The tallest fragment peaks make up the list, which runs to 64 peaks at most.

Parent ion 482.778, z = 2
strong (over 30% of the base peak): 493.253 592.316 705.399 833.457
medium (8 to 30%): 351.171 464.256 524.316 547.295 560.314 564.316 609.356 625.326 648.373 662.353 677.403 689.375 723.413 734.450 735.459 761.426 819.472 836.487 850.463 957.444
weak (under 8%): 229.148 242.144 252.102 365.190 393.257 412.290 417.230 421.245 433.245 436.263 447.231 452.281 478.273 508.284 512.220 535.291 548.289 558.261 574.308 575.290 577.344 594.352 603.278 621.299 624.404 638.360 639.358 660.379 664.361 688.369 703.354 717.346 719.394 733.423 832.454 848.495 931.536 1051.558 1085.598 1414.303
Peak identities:
y5	609.356
y6 +N	723.413
y7 +I	836.487
b3 +GAI	242.144
b5 +NH	493.253
b6 +V	592.316
b7 +L	705.399
b8 +Q	833.457
b8++	417.230
y7-NH3	819.472
b6-H2O	574.308
b6-NH3	575.290
b7-NH3	688.369
a6	564.316
a7	677.403
internal NHV	351.171
internal INH	365.190
internal INHV	464.256
internal HVLQ	478.273
Interpretation: GAINHVLQL
Certainty: 99%
Modifications: none | Formula: C43H73N13O12 | Theoretical neutral mass: 963.5502 Da | Intensity explained: 57% | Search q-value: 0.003 | From protein: ATP-dependent RNA helicase DHX58 (DHX58, Q96C10) | Position in protein: 180-188 | Order not shown by the fragments: G1-A2

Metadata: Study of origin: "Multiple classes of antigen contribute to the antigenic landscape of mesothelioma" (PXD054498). The sample comes from Homo sapiens. Recorded for this sample: material: pleural effusion cells; clinical group: epithelioid malignant pleural mesothelioma; extract: HLA class I peptides (W6/32 immunoprecipitation). Keep in mind that nobody digested this sample with a protease before measuring it. The data come from Bruker Daltonics timsTOF series.